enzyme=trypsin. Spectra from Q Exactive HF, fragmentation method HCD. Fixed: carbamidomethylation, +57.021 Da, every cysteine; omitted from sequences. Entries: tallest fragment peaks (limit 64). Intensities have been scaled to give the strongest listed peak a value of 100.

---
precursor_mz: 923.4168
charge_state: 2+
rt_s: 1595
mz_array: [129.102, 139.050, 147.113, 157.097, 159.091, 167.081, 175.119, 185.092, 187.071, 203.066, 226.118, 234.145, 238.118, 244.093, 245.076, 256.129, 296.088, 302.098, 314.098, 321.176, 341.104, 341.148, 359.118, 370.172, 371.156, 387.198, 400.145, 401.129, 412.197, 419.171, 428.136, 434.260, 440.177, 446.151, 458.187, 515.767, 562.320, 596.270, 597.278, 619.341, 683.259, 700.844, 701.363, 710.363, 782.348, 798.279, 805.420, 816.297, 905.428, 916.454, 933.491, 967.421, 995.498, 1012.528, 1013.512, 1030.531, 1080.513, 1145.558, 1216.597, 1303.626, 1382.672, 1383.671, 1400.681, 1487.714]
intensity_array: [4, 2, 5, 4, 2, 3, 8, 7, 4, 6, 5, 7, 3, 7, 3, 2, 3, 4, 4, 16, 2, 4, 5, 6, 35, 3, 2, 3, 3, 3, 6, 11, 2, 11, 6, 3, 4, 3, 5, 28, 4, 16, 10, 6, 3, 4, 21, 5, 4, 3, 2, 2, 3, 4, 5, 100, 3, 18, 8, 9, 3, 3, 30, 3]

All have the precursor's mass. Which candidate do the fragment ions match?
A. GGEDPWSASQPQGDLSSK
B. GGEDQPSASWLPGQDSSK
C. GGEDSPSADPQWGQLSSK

Selected: C, GGEDSPSADPQWGQLSSK.

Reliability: 0.99
Annotated peaks: 1030.53 y9, 371.16 internal-PSAD, 1400.68 y13, 619.34 y6, 805.42 y7, 1145.56 y10, 321.18 y3, 700.84 y13^2+, 446.15 b5, 434.26 y4, 1303.63 y12, 1216.60 y11, 244.09 b3, 234.15 y2, 185.09 internal-SP, 203.07 internal-DS, 710.36 internal-PQWGQL, 1013.51 y9-17, 816.30 b9, 597.28 internal-PQWGQ, 359.12 b4, 226.12 internal-PQ, 147.11 y1, 187.07 internal-GE, 129.10 y1-18, 1012.53 y9-18, 302.10 internal-GED, 562.32 y5, 683.26 b8-18, 157.10 internal-SP-28, 341.15 internal-DPQ, 245.08 internal-ED, 916.45 y8-17, 515.77 y9^2+, 412.20 internal-PQW, 167.08 internal-SP-18, 596.27 internal-PSADPQ, 1383.67 y13-18 isotope, 1487.71 y14, 238.12 internal-PSA-18, 1382.67 y13-18, 159.09 imm. W, 256.13 internal-PSA